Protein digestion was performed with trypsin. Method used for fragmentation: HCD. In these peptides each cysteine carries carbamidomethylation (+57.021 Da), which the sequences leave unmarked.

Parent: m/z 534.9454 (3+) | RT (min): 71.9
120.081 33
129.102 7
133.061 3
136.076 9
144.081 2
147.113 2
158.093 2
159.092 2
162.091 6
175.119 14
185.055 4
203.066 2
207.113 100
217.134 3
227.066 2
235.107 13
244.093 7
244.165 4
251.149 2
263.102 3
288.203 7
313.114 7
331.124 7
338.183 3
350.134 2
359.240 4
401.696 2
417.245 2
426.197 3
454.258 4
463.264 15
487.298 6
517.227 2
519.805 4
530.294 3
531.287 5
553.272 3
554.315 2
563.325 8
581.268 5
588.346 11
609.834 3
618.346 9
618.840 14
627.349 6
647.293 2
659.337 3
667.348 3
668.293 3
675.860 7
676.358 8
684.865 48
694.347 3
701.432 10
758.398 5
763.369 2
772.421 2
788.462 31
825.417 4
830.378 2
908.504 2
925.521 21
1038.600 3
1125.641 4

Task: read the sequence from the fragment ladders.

The precursor's neutral mass is 1601.814 Da, given m/z 534.9454 and charge 3+.

y series, reading in from the C-terminus, initial value water plus a proton (19.018):
y1 175.119: +156.101 = R
y2 288.203: +113.084 = L/I
y3 359.240: +71.037 = A
y4 487.298: +128.058 = Q
y5 588.346: +101.048 = T
y6 701.432: +113.086 = L/I
y7 788.462: +87.030 = S
y8 925.521: +137.059 = H
y9 1038.600: +113.079 = L/I
y10 1125.641: +87.041 = S
The gap from the last y ion to the whole peptide (MH+) is 477.18, which corresponds to a gap that this step does not resolve

The b ions, taken from the N-terminus, build up from a proton (1.007):
b2 235.107: +234.100 = a gap that may be A + Y, or F + S, or H + P (this step gives no order)
b3 350.134: +115.027 = tentatively D

The complement of y 1125.641 lies 128.05 from b 350.134: Q

That gives (234.100 Da)(115.027 Da)QSLHSLTQALR; these steps do not settle the rest. Any L could be I.

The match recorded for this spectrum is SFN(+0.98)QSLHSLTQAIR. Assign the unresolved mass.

234.100 Da is SF, whose residues add up to 234.100.
115.027 Da is N(+0.98), whose residues add up to 115.027.
Its calculated mass is 1601.816 Da, and the precursor gives 1601.814.

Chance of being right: 99%
Assignments: 175.119 = y1, 288.203 = y2, 359.240 = y3, 487.298 = y4, 588.346 = y5, 701.432 = y6, 788.462 = y7, 925.521 = y8, 463.264 = y8(2+), 1038.600 = y9, 519.805 = y9(2+), 1125.641 = y10, 563.325 = y10(2+), 627.349 = y11(2+), 684.865 = y12(2+), 758.398 = y13(2+), 235.107 = b2, 350.134 = b3, 158.093 = y1-17, 454.258 = y8-18(2+), 554.315 = y10-18(2+), 618.346 = y11-18(2+), 618.840 = y11-17(2+), 675.860 = y12-18(2+), 676.358 = y12-17(2+), 207.113 = a2, 244.093 = internal-N(+0.98)Q, 251.149 = internal-LH, 263.102 = internal-FN(+0.98), 313.114 = internal-N(+0.98)QS-18, 331.124 = internal-N(+0.98)QS, 338.183 = internal-SLH, 120.081 = immonium F